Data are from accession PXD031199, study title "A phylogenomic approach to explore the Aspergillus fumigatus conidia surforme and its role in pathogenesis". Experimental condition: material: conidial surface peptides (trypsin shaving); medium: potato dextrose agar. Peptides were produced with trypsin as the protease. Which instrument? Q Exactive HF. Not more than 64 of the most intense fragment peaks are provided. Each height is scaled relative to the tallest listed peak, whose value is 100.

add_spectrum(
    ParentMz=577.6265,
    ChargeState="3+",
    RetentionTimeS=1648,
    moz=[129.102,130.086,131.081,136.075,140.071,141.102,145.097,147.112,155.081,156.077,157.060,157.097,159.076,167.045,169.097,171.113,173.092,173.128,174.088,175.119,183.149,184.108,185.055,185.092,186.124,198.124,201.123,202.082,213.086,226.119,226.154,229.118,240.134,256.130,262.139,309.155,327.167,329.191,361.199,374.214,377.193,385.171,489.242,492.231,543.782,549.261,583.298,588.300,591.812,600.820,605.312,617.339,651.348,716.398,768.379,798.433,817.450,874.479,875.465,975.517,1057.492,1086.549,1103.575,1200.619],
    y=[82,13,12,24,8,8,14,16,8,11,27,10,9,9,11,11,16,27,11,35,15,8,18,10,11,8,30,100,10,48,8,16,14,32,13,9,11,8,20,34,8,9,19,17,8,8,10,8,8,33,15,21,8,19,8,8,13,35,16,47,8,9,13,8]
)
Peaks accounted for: a2 174.088, y1 175.119, b2-17 185.055, b2 202.082, TPQ-18 internal 309.155, TPQ internal 327.167, y3 374.214, y4 489.242, y10-17^2 543.782, y11-18^2 591.812, y11^2 600.820, y5 617.339, y12^2 651.348, y7 817.450, y8 874.479, y9 975.517, y10-17 1086.549, y10 1103.575, y11 1200.619
Candidates, best first: {"SNVETPQTGSLKDQAR": "99%"}
Modified residues: none
Formula: C70H119N23O28
Monoisotopic mass: 1729.8595 Da
Precursor error: -1.1 ppm
Share of listed intensity explained: 39%
Bond coverage: 11 of 15
Measured neutral mass: 1729.858 Da
Stretches of unproven order: S1-N2, V3-E4, S10-L11, Q14-A15